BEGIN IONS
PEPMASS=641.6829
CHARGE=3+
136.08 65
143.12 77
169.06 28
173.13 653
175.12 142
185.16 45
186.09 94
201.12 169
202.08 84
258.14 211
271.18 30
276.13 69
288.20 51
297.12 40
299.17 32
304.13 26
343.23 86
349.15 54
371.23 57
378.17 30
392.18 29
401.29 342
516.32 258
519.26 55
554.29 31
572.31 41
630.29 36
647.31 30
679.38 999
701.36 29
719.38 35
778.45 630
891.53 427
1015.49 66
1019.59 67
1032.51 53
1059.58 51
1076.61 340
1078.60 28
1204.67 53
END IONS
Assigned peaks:
175.12 → y1 +R
288.20 → y2 +L
401.29 → y3 +L
516.32 → y4 +D
679.38 → y5 +Y
778.45 → y6 +V
891.53 → y7 +L
1019.59 → y8 +Q
1076.61 → y9 +G
1204.67 → y10 +Q
201.12 → b2 +SI
258.14 → b3 +G
371.23 → b4 +I
572.31 → b6 +SN
719.38 → b7 +F
1032.51 → b10 +QGQ
271.18 → y2-NH3
1059.58 → y9-NH3
554.29 → b6-H2O
701.36 → b7-H2O
1015.49 → b10-NH3
173.13 → a2
343.23 → a4
186.09 → int(QG)
202.08 → int(SN)
276.13 → int(FQ)
299.17 → int(GQL)
349.15 → int(SNF)
378.17 → int(VYD)
392.18 → int(YDL)
136.08 → imm Y
Assignment: SIGISNFQGQLVYDLLR 99%
PTMs: none
Calculated monoisotopic mass: 1922.0262 Da
Precursor error: +0.4 ppm
Bonds covered: 14 of 16
Source protein: NADP-dependent oxidoreductase domain-containing protein (BJF96_g1088, A0A2J8CTC6)
Residues: 164-180
Organism: Verticillium dahliae
Precursor neutral mass: 1922.027 Da

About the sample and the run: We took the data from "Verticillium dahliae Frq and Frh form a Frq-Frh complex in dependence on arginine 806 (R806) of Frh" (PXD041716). Species: Verticillium dahliae JR2. The study tests whether the clock proteins Frq and Frh of the plant pathogenic fungus Verticillium dahliae form a complex, and whether this depends on arginine 806 of Frh. GFP pull-downs from strains expressing Frh-GFP or Frh(R806H)-GFP were compared with a wild-type control carrying free GFP, in three biological replicates. Recorded for this sample: strain: JR2; material: mycelium; medium: simulated xylem medium; time: 2 days; extract: GFP pull-down eluate. The digesting enzyme was trypsin. Acquisition was done on Q Exactive HF. These are deconvoluted peaks, so an ion of higher charge, the precursor included, can appear at its 1+ m/z.